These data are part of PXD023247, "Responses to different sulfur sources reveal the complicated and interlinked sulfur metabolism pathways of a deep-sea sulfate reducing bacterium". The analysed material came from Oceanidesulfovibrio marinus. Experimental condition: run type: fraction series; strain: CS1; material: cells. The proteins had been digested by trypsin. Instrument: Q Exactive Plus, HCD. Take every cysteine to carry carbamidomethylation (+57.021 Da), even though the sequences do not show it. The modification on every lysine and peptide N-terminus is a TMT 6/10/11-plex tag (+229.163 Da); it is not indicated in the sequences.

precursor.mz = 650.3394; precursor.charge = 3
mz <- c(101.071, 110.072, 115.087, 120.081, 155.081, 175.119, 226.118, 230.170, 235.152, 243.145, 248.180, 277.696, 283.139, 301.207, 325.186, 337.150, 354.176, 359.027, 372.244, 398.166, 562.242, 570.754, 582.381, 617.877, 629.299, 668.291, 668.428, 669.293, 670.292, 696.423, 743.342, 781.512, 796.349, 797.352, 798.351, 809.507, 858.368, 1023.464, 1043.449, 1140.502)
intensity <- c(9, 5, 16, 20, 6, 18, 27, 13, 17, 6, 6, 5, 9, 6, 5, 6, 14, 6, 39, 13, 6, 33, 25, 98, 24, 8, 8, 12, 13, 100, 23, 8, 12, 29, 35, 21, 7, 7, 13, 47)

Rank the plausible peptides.
AAPINIPGQDNPNNER
Conf.: 0.99

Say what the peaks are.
[(101.071, "immonium Q"), (155.081, "internal-PG"), (175.119, "y1"), (230.170, "whole tag"), (283.139, "internal-PGQ"), (301.207, "b1"), (325.186, "internal-PIN"), (372.244, "b2"), (398.166, "internal-PGQD"), (562.242, "y10-17^2"), (570.754, "y10^2"), (582.381, "b4"), (629.299, "y5"), (668.428, "a5"), (696.423, "b5"), (743.342, "y6"), (781.512, "a6"), (809.507, "b6"), (858.368, "y7"), (1043.449, "y9"), (1140.502, "y10")]

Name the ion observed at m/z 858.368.
The identity of the m/z 858.368 peak is y7: the last 7 residues (DNPNNER), charge 1+.

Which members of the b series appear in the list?
b1, b2, b4, b5 and b6.

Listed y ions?
y1, y5, y6, y7, y9 and y10.

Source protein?
Chloramphenicol acetyltransferase (E8L03_20355, A0ABX6NKM0), residues 117 to 132 (not unique: other genes encoding it, 1).